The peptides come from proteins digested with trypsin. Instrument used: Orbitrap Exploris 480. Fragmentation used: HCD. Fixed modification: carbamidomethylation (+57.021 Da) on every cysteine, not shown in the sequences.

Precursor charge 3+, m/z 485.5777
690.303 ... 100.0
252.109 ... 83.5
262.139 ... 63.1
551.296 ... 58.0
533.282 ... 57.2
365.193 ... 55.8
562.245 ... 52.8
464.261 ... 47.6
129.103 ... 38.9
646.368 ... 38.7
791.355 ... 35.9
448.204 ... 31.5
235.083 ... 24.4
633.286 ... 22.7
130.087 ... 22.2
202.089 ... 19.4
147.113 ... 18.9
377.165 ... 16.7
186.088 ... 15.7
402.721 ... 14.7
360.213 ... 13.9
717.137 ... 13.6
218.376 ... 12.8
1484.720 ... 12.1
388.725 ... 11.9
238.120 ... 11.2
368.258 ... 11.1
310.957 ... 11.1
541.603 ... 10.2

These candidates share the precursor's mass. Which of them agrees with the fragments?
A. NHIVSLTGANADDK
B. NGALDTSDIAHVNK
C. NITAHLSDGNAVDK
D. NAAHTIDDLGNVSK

A: NHIVSLTGANADDK.

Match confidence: 0.99
Peak annotations:
mz,ion
690.303,y7+
252.109,b2+
262.139,y2+
551.296,b5+
533.282,b5-H2O+
365.193,b3+
562.245,y5+
464.261,b4+
129.103,y1-H2O+
646.368,b6-H2O+
791.355,y8+
448.204,y4+
235.083,b2-NH3+
633.286,y6+
130.087,y1-NH3+
147.113,y1+
377.165,y3+
186.088,internal AN
402.721,b8-H2O++